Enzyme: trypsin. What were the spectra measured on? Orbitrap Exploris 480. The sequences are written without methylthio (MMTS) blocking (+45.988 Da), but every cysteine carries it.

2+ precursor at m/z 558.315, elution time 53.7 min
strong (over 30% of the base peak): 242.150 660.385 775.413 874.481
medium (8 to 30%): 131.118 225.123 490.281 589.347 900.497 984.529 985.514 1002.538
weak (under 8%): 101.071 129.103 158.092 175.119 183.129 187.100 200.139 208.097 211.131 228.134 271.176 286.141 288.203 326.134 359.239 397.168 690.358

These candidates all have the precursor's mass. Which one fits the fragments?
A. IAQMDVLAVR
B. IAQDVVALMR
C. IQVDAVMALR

Final answer: C, IQVDAVMALR. Number of matched b and y ions: 2 for A, 4 for B and 10 for C.

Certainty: 99%
Peak identities: 175.119 y1 | 288.203 y2 | 359.239 y3 | 490.281 y4 | 589.347 y5 | 660.385 y6 | 775.413 y7 | 874.481 y8 | 1002.538 y9 | 242.150 b2 | 158.092 y1-NH3 | 271.176 y2-NH3 | 984.529 y9-H2O | 985.514 y9-NH3 | 225.123 b2-NH3 | 200.139 int(QV-CO) | 228.134 int(QV) | 286.141 int(VDA) | 101.071 imm(Q)